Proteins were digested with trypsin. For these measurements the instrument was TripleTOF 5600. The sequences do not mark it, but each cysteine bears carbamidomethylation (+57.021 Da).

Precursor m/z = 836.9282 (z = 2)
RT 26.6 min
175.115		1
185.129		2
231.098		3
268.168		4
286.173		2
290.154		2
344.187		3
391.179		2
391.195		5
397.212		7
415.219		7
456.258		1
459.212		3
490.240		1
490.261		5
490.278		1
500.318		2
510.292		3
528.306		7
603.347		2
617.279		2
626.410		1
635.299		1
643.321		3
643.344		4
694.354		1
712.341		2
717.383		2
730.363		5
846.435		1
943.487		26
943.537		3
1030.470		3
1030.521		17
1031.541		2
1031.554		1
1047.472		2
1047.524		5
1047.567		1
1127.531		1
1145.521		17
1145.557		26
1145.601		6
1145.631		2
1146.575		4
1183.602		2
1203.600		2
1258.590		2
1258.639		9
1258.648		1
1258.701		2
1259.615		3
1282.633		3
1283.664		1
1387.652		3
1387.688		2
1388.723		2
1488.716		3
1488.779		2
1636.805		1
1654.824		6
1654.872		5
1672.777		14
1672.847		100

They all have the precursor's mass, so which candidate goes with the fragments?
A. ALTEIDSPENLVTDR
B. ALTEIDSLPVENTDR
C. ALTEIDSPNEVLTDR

A, i.e. ALTEIDSPENLVTDR. The matched b and y ions number 19 for A, 14 for B and 16 for C.

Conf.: high
Explained peaks:
- 391.20: y3
- 490.26: y4
- 603.35: y5
- 717.38: y6
- 846.44: y7
- 943.49: y8
- 1030.52: y9
- 1145.56: y10
- 1258.64: y11
- 1387.65: y12
- 1488.72: y13
- 185.13: b2
- 286.17: b3
- 415.22: b4
- 528.31: b5
- 643.32: b6
- 730.36: b7
- 1183.60: b11
- 1282.63: b12
- 1127.53: y10-H2O
- 268.17: b3-H2O
- 397.21: b4-H2O
- 510.29: b5-H2O
- 712.34: b7-H2O
- 1672.85: p
- 231.10: TE internal
- 459.21: TEID internal